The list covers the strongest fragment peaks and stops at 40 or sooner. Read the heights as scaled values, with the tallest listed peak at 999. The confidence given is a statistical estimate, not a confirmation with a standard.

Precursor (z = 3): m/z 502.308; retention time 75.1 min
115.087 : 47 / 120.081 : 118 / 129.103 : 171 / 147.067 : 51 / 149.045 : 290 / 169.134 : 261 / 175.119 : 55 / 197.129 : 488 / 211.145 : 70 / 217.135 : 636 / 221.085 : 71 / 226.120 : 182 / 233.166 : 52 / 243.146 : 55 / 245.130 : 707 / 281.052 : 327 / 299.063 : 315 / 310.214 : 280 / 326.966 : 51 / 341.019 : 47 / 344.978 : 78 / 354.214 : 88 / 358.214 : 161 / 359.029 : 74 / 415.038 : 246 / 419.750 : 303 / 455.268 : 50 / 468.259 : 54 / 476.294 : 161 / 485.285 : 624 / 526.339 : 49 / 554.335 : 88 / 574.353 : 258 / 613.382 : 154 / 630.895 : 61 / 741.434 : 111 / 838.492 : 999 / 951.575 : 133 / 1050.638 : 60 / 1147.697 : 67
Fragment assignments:
- 175.119: y1
- 485.285: y5
- 243.146: y5^2
- 613.382: y6
- 741.434: y7
- 838.492: y8
- 419.750: y8^2
- 951.575: y9
- 476.294: y9^2
- 1050.638: y10
- 1147.697: y11
- 574.353: y11^2
- 630.895: y12^2
- 245.130: b2
- 358.214: b3
- 455.268: b4
- 554.335: b5
- 468.259: y5-17
- 217.135: a2
- 526.339: a5
- 169.134: internal PV-28
- 197.129: internal PV
- 211.145: internal LP
- 226.120: internal PQ
- 310.214: internal LPV
- 354.214: internal PQK
- 120.081: Imm-F
Suggested sequence: PFLPVLPQKPGGVR (confidence 0.99)
Modifications: none
Formula: C72H117N19O16
Cleavages seen: 9 of 13
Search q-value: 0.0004
Species: Saccharomyces cerevisiae
Neutral mass: 1503.902 Da
Peptide ends: one end was not made by the enzyme
Stretches of unproven order: P1-F2, P10-V13

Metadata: In terms of species, the sample is from Saccharomyces cerevisiae. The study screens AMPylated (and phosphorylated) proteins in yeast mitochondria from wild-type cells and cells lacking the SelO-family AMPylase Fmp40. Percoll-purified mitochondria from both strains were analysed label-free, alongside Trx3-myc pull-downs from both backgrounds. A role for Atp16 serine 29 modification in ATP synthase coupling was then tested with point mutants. Sample details: material: mitochondria; genotype: wild type; method: Orbitrap Exploris 480, DDA positive mode. Protease used: trypsin. The peptide ions were fragmented by HCD.